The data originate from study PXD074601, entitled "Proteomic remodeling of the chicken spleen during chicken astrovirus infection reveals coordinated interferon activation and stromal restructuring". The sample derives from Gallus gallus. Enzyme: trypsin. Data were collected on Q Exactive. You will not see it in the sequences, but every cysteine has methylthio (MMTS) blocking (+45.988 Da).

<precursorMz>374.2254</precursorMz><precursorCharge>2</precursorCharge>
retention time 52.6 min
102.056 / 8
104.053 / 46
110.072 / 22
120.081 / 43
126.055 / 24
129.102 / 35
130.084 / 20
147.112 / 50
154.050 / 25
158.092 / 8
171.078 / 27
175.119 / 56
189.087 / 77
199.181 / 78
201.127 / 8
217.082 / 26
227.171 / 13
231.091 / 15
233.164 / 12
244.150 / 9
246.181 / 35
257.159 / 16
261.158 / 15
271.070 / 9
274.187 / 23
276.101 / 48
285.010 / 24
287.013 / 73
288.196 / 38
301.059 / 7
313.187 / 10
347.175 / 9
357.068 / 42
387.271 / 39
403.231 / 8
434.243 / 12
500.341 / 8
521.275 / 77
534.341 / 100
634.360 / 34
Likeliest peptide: LLSGMVK (very high, 99%)
Modifications: none
Calculated mass: 746.4360 Da
Precursor error: +0.3 ppm
Backbone bonds with an ion: 5 of 6
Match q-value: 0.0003
Residues the ladder does not order: G4-M5
Matched peaks: 104.053 (imm. M), 129.102 (y(1)-H2O+), 130.084 (y(1)-NH3+), 147.112 (y(1)+), 199.181 (a(2)+), 246.181 (y(2)+), 276.101 (int. SGM), 434.243 (y(4)+), 521.275 (y(5)+), 634.360 (y(6)+)